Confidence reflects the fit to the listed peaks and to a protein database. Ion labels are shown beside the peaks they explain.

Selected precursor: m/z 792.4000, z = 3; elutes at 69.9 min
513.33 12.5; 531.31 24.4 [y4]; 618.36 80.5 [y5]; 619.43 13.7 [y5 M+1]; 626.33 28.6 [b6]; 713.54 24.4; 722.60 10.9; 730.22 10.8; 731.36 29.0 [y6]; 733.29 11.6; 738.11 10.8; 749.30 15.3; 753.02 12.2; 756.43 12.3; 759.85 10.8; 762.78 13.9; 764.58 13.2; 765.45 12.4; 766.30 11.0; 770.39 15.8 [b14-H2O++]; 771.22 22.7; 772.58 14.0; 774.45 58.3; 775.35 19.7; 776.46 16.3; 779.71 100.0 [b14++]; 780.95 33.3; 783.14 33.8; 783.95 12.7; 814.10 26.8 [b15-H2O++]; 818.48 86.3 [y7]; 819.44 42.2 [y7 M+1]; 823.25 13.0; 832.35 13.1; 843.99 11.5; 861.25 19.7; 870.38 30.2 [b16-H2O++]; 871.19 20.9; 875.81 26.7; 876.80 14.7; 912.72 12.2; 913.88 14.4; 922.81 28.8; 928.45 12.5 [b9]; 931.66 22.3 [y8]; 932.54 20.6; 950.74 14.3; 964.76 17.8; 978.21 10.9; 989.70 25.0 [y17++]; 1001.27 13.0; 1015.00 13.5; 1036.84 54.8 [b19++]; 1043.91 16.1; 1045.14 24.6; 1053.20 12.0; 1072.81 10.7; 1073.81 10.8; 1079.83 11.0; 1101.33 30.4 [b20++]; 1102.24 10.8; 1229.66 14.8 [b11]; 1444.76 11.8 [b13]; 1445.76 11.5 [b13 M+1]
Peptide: VNAIDLSNTDWSQISLSQVER
Assignment confidence: 99%
Next best: -
PTMs: none
Error: +0.7 ppm
Observed mass: 2374.178 Da

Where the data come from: Recorded for this sample: run type: fraction series; organism: Methanosaeta and Candidatus Velamenicoccus archaeovorus (enrichment culture); material: cells; medium: methanogenic medium with limonene as carbon source; extract: 10 000 S pellet (10kS cells); fraction: gel slice 01. Digestion of the proteins employed trypsin. Fragmentation: CID; instrument: LTQ Orbitrap Velos. Fragment tolerance: 0.5 m/z.